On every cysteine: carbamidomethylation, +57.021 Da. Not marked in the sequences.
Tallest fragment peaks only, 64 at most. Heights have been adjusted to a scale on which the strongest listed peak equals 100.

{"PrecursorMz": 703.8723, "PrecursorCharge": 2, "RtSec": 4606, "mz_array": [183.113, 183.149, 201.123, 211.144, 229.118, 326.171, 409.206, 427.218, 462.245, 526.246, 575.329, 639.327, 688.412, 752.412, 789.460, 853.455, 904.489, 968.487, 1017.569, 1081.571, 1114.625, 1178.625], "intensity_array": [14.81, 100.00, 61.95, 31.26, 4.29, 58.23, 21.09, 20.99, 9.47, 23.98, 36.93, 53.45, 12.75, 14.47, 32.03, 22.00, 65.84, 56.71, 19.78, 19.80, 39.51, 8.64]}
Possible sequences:
1. EVPLN[Deamidated]TIIFM[Oxidation]GR 0.99
Modifications: deamidation on N5 and oxidation on M10 | Calculated monoisotopic mass: 1405.7275 Da | Precursor error: +1.8 ppm | Share of listed intensity explained: 95% | Neutral mass: 1405.730 Da | Order taken from the database: E1-V2, F9-R12
Labelled peaks: {"526.246": "y4", "639.327": "y5", "752.412": "y6", "853.455": "y7", "968.487": "y8", "1081.571": "y9", "1178.625": "y10", "229.118": "b2", "326.171": "b3", "462.245": "y4-CH4SO", "575.329": "y5-CH4SO", "688.412": "y6-CH4SO", "789.460": "y7-CH4SO", "904.489": "y8-CH4SO", "1017.569": "y9-CH4SO", "1114.625": "y10-CH4SO", "201.123": "a2", "183.149": "internal-PL-CO", "211.144": "internal-PL", "427.218": "internal-PLN[Deamidated]T"}

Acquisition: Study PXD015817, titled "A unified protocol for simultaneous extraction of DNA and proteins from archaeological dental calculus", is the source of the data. The sample was sourced from Homo sapiens. Experimental condition: material: archaeological dental calculus. The digesting enzyme was trypsin. The mass spectrometer used for acquisition was Q Exactive.